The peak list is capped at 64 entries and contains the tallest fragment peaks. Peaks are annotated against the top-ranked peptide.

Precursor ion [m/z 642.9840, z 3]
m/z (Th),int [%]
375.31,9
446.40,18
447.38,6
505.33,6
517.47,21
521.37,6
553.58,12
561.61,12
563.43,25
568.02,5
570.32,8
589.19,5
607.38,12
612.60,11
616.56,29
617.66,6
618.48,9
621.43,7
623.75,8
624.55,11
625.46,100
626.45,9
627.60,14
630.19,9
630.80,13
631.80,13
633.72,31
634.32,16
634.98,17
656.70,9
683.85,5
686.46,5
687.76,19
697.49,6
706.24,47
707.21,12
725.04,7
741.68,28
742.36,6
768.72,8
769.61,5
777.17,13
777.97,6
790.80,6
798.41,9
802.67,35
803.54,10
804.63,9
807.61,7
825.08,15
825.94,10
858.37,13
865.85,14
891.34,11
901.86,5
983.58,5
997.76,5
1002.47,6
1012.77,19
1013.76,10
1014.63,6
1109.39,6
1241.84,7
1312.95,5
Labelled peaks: 375.31 [y3] | 446.40 [y4] | 447.38 [y4 isotope] | 517.47 [y5] | 563.43 [b9++] | 607.38 [b5] | 616.56 [y6] | 617.66 [y6 isotope] | 656.70 [b11++] | 687.76 [y7] | 706.24 [b12++] | 741.68 [b13++] | 768.72 [y14++] | 777.17 [b14++] | 802.67 [y8] | 803.54 [y8 isotope] | 825.08 [y15++] | 891.34 [b16++] | 1012.77 [b8] | 1013.76 [b8 isotope]
Candidates:
1. DYLNTEEFIDAVAADLK (confident, 99%)
Chemical formula: C86H131N19O31; Error: +2.2 ppm; Matched intensity: 42%; Cleavages seen: 11 of 16; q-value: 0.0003

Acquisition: The biological source of the sample is Selaginella moellendorffii. Sample conditions: run type: fraction series; material: green tissue; extract: native protein extract, size exclusion chromatography; fraction: SEC fraction 06. Protease used: trypsin. Acquisition was done on Orbitrap Fusion Lumos. Fragment tolerance: 0.5 m/z.